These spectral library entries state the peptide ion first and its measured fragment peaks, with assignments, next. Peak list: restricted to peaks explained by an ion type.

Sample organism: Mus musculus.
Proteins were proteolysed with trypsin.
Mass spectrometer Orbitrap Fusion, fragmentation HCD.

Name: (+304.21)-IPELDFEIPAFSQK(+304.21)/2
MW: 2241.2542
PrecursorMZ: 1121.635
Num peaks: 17
120.081 10 immonium F
227.103 8 int(PE)
305.216 39 cleaved tag
390.305 45 a1
418.300 100 b1
451.321 29 y1
455.216 13 int(PELD)
644.393 12 b3
666.414 21 y3
731.328 21 int(PELDFE)
813.479 6 y4
872.509 19 b5
981.572 92 y6
1019.578 8 b6
1094.658 10 y7
1148.621 19 b7
1824.973 15 y13
Conf.: firm